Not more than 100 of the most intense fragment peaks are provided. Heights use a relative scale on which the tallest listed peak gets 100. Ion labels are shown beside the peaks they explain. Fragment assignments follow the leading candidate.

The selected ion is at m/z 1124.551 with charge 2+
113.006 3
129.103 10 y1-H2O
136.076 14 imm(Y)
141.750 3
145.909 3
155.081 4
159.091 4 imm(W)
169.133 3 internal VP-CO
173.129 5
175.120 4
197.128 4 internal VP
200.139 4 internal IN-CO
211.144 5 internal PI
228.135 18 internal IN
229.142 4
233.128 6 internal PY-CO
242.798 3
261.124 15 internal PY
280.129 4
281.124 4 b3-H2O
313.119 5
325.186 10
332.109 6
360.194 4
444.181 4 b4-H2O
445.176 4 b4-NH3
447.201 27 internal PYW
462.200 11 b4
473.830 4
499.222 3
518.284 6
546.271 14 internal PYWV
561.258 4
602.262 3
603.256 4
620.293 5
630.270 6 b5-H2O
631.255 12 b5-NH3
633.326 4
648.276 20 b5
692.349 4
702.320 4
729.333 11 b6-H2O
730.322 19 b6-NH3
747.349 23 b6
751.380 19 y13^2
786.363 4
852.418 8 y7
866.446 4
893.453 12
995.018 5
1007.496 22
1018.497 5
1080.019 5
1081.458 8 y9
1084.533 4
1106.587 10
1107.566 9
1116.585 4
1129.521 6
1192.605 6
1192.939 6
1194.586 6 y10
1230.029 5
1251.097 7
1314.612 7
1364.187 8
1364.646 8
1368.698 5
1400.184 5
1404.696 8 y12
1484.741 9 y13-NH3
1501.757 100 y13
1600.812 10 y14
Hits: {"NSPYWVPPIINDELDSFNK": "90%"}
Modified residues: none | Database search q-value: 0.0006 | Source protein: GTP cyclohydrolase (Celly_2723, F0RAH7) | Taxon: Cellulophaga lytica | Neutral mass: 2247.087 Da

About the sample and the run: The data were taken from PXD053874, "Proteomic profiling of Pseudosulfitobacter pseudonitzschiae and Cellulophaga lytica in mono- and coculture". Organisms in this study: Cellulophaga lytica and Pseudosulfitobacter pseudonitzschiae. Recorded for this sample: material: cells from agar colonies; medium: RMAR agar (1.2% agar). Peptides were generated by digestion with trypsin. Precursors were fragmented using HCD; instrument: Orbitrap Exploris 480.